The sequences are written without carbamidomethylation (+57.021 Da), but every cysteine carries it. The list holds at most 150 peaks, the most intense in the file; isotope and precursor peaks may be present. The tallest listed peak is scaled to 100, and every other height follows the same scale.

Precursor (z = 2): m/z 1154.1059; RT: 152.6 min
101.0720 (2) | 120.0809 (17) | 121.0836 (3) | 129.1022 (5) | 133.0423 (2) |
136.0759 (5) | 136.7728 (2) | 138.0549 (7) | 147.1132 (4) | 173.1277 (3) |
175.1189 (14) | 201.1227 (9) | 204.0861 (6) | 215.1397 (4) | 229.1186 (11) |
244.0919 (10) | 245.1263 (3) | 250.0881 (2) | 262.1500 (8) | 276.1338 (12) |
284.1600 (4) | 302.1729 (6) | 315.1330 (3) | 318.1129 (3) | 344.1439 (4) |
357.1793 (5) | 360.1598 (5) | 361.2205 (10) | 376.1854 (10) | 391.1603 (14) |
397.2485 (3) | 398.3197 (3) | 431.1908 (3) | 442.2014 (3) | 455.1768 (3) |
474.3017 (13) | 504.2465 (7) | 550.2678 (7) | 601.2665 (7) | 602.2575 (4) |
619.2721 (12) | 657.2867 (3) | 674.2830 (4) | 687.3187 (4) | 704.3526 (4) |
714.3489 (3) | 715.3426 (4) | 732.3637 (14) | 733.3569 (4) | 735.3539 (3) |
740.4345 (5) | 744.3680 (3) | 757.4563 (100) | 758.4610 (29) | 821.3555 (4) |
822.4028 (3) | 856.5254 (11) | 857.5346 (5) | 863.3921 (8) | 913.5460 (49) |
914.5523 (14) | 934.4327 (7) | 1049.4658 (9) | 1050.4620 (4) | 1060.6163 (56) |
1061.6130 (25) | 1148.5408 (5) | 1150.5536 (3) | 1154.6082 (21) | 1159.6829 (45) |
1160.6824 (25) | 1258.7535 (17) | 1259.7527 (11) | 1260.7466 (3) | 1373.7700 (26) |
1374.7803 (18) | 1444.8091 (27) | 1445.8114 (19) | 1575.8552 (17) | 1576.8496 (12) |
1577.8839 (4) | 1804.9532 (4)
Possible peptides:
  DLFQDLMADVVFGVPSVIVSR (secure, 99%)
Modified residues: none; Calculated mass: 2306.1981 Da; Cleavages seen: 17 of 20; From protein: Carboxylesterase 1D (Ces1d, Q8VCT4); Protein's organism: Mus musculus; Measured neutral mass: 2306.197 Da
Fragment assignments: 757.4563 y7, 1060.6163 y10, 913.5460 y9, 1159.6829 y11, 758.4610 y7 iso1, 1444.8091 y14, 1373.7700 y13, 1160.6824 y11 iso1, 1061.6130 y10 iso1, 1445.8114 y14 iso1, 1374.7803 y13 iso1, 120.0809 immonium F, 1258.7535 y12, 1575.8552 y15, 391.1603 internal FQD, 732.3637 b6, 914.5523 y9 iso1, 175.1189 y1, 474.3017 y4, 619.2721 b5, 1576.8496 y15 iso1, 276.1338 internal FQ, 1259.7527 y12 iso1, 229.1186 b2, 856.5254 y8, 244.0919 internal QD, 376.1854 b3, 361.2205 y3, 201.1227 a2, 1049.4658 b9, 863.3921 b7, 262.1500 y2, 504.2465 b4, 934.4327 b8, 601.2665 b5-H2O, 740.4345 y7-NH3, 357.1793 internal QDL, 360.1598 internal DLM, 857.5346 y8 iso1, 1148.5408 b10, 284.1600 internal VPS, 1050.4620 b9 iso1, 714.3489 b6-H2O, 1260.7466 y12 iso2, 121.0836 immonium F iso1, 318.1129 internal MAD, 245.1263 y2-NH3, 101.0720 immonium Q

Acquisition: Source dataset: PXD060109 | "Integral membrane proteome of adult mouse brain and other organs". The material is from Mus musculus. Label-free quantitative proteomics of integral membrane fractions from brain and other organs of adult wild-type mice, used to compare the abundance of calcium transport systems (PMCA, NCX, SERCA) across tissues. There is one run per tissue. Sample conditions: genotype: wild type; material: skeletal muscle; extract: integral membrane fraction (carbonate-extracted); time: adult. Cleavage enzyme: trypsin.